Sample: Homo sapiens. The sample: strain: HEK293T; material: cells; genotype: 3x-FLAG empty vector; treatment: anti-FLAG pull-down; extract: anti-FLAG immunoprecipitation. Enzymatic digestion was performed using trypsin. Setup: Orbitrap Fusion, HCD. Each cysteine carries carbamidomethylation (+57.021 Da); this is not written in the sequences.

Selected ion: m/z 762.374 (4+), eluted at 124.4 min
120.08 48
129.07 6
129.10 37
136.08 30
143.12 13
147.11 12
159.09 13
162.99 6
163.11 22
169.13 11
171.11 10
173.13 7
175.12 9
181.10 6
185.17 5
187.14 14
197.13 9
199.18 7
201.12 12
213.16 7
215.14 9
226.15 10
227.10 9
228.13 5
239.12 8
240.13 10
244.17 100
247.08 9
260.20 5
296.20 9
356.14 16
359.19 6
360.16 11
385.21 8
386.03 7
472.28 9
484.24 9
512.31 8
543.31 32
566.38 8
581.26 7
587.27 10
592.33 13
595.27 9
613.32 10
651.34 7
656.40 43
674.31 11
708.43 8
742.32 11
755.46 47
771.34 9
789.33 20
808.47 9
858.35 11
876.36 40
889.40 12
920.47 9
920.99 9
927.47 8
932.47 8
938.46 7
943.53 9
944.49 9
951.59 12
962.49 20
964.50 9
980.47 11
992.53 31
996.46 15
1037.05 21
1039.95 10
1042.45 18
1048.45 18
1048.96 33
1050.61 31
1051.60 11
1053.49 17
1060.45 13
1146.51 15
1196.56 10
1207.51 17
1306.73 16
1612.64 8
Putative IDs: {"KLDDDSDSPSFFEEKPEEPVVLALDPK": "99%"}
Elemental formula: C136H208N30O49
Theoretical neutral mass: 3045.4706 Da
Backbone bonds with an ion: 17 of 26
Observed mass: 3045.467 Da
Residues whose order the peaks leave open: K1-D5, P9-S10, F12-E13, P16-E18, P19-V20
Fragment matches:
m/z 120.08: immonium F
m/z 129.10: y1-H2O
m/z 147.11: y1
m/z 169.13: int PV-CO
m/z 185.17: int VL-CO
m/z 197.13: int PV
m/z 213.16: int VL
m/z 226.15: y2-H2O
m/z 227.10: int PE
m/z 244.17: y2
m/z 296.20: int PVV
m/z 356.14: int PEE
m/z 359.19: y3
m/z 472.28: y4
m/z 484.24: int EEKP
m/z 543.31: y5
m/z 587.27: b5
m/z 651.34: int PEEPVV
m/z 656.40: y6
m/z 674.31: b6
m/z 742.32: b13++
m/z 755.46: y7
m/z 789.33: b7
m/z 858.35: b8-H2O
m/z 876.36: b8
m/z 951.59: y9
m/z 1039.95: b18-NH3++
m/z 1042.45: b10-H2O
m/z 1048.45: b18++
m/z 1048.96: b18++ 13C
m/z 1060.45: b10
m/z 1146.51: b20++
m/z 1207.51: b11
m/z 1306.73: y12
m/z 1612.64: b14